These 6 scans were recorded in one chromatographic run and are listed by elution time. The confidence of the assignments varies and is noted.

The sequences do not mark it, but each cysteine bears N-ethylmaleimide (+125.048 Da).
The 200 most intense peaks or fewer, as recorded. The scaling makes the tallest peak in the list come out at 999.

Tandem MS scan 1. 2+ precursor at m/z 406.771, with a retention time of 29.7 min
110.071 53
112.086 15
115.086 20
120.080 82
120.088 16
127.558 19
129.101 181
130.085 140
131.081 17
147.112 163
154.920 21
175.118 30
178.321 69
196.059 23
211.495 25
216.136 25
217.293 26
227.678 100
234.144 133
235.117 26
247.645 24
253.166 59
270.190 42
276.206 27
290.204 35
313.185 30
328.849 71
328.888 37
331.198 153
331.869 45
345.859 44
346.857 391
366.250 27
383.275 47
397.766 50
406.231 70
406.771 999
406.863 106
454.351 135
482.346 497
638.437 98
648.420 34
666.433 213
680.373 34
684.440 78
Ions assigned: y1+ +K at 147.11, y2+ +S at 234.14, y3+ +P at 331.20, b2+ +IR at 270.19, b3+ +L at 383.28, b4+ +V at 482.35, b5++ +P at 290.20, b6+ +S at 666.43, y1-H2O+ at 129.10, y1-NH3+ at 130.09, y2-H2O+ at 216.14, y3-H2O+ at 313.19, b2-NH3+ at 253.17, b3-NH3+ at 366.25, b6-H2O+ at 648.42, a4+ at 454.35, a6+ at 638.44, p-H2O++ at 397.77, p++ at 406.77, immonium R-NH3 at 112.09
What it could be:
* IRLVPSK [favoured, 70%]
Observed mass: 811.527 Da

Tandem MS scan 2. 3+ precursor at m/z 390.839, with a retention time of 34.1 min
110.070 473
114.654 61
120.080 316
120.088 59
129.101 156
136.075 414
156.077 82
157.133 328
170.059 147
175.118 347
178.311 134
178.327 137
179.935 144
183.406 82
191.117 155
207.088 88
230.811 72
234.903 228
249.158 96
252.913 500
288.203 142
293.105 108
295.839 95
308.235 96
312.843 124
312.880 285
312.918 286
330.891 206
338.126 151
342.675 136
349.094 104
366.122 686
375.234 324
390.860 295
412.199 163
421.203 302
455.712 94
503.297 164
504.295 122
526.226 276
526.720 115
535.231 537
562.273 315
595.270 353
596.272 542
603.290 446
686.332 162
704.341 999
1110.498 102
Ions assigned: y1+ +R at 175.12, y2+ +I at 288.20, y3+ +S at 375.23, y4+ +C at 603.29, y5+ +T at 704.34, y6++ +H at 421.20, y7++ +C at 535.23, y5-H2O+ at 686.33, y6-H2O++ at 412.20, y7-H2O++ at 526.23, y7-NH3++ at 526.72, immonium H at 110.07
What it could be:
* TCHTCSIR [secure, 99%]
Elemental formula: C47H75N15O16S2; Share of listed intensity explained: 36%; Observed mass: 1169.495 Da

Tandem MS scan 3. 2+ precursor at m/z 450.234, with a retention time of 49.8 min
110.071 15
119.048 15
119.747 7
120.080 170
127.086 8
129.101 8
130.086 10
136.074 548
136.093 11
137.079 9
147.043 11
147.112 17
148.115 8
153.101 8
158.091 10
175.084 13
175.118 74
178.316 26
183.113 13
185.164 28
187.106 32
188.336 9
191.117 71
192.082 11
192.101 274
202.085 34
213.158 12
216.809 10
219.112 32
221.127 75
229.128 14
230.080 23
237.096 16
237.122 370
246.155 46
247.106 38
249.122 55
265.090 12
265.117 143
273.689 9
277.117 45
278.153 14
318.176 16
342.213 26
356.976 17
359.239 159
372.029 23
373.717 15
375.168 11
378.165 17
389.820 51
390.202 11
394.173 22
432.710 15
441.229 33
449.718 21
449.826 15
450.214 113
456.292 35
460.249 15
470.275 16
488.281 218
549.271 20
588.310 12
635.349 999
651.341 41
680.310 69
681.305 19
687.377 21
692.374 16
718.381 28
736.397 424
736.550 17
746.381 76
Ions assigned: y1+ +R at 175.12, y2+ +A at 246.16, y3+ +L at 359.24, y4+ +E at 488.28, y5+ +F at 635.35, y5++ at 318.18, y6+ +T at 736.40, b2+ +YT at 265.12, y1-NH3+ at 158.09, y2-NH3+ at 229.13, y3-NH3+ at 342.21, y4-H2O+ at 470.28, y6-H2O+ at 718.38, b2-H2O+ at 247.11, b3-H2O+ at 394.17, a2+ at 237.12, p-H2O++ at 441.23, int(TF-CO) at 221.13, int(TF) at 249.12, int(FE) at 277.12, int(TFE) at 378.17, int(FEL) at 390.20, immonium F at 120.08, immonium Y at 136.07, immonium Y isotope at 137.08
What it could be:
* YTFELAR [secure, 98%]
Elemental formula: C42H62N10O12; Share of listed intensity explained: 72%; Observed mass: 898.453 Da

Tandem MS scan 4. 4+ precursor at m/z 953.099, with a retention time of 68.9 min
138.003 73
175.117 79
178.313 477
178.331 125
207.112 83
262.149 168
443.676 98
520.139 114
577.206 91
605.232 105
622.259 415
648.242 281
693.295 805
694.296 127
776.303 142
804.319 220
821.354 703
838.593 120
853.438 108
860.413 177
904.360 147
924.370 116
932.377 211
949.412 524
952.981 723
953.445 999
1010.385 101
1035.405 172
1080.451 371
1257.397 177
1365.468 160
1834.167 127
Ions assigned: -
What it could be: unassigned
Observed mass: 3808.367 Da

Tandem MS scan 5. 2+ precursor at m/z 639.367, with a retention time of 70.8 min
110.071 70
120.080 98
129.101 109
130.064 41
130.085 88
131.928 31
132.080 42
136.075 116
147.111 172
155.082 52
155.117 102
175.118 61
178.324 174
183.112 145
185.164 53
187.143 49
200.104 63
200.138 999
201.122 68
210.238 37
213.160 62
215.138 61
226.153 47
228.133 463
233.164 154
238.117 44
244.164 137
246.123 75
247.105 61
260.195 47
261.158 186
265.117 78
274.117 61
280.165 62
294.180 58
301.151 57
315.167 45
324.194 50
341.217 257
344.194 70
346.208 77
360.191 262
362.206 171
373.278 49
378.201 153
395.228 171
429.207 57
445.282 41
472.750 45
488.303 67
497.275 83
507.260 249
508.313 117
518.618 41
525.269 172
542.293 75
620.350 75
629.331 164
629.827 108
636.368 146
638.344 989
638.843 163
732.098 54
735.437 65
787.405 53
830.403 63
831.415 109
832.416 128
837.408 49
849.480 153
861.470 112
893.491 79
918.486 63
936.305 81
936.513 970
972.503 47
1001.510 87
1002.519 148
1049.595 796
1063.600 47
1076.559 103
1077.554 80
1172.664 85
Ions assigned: -
What it could be: unassigned
Observed mass: 1276.719 Da

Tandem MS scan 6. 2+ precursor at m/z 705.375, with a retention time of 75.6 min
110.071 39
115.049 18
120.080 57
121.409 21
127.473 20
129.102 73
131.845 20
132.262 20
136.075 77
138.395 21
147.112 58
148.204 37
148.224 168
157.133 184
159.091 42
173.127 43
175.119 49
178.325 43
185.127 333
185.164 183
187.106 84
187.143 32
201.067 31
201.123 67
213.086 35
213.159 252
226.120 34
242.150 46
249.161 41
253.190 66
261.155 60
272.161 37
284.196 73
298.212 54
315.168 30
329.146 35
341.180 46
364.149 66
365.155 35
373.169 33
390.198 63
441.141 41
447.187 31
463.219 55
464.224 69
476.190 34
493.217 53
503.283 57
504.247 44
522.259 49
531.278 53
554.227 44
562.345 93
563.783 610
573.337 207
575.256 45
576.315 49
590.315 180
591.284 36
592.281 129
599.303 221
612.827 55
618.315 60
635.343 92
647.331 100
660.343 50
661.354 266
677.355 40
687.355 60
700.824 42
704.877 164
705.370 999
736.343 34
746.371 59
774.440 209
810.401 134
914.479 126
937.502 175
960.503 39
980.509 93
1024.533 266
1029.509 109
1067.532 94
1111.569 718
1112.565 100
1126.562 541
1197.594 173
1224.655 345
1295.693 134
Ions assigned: y1+ +R at 175.12, y5+ at 573.34, y7+ +CL at 914.48, y8+ +D at 1029.51, y9+ +P at 1126.56, y9++ at 563.78, y10+ +A at 1197.59, y10++ at 599.30, b2+ +VL at 213.16, b3+ +A at 284.20, y11-NH3++ at 647.33, a2+ at 185.16, int(PDCL) at 554.23
What it could be:
* VLAPDCLPSLTR [probable, 90%]
Elemental formula: C62H104N16O19S; Share of listed intensity explained: 27%; Observed mass: 1408.735 Da

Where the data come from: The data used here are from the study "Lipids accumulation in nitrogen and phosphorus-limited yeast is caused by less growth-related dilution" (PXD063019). The study's record names Yarrowia lipolytica and Rhodotorula toruloides. Sample conditions: strain: IFO0880; material: cells; method: label-free data-dependent acquisition, Orbitrap Fusion Lumos. Protease used: trypsin. Fragmented using HCD.